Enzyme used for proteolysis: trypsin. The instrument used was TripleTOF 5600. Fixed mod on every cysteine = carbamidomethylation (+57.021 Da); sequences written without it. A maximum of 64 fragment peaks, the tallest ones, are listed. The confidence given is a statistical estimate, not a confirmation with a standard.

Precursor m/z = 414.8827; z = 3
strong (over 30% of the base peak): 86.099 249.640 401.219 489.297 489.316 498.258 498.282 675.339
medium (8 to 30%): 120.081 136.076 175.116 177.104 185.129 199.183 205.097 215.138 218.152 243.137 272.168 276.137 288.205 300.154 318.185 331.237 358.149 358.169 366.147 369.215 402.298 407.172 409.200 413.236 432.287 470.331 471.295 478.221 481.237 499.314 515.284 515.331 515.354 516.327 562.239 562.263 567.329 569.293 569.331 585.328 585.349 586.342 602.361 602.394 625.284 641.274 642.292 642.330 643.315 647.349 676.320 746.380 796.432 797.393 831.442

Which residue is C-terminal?
Arginine, symbol R.

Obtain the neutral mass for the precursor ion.
Using (m/z − 1.00728) × 3, the mass is 1241.626 Da.

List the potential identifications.
FQMAYSNLLR
ID confidence: 99%
Runners-up: -

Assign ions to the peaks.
[(175.116, "y1"), (288.205, "y2"), (515.331, "y4"), (602.361, "y5"), (276.137, "b2"), (407.172, "b3"), (478.221, "b4"), (641.274, "b5"), (585.328, "y5-NH3"), (409.200, "precursor-NH3+++"), (366.147, "int(MAY)"), (86.099, "imm(L/I)"), (120.081, "imm(F)"), (136.076, "imm(Y)")]

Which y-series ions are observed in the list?
y1, y2, y4 and y5.

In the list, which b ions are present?
b2, b3, b4 and b5.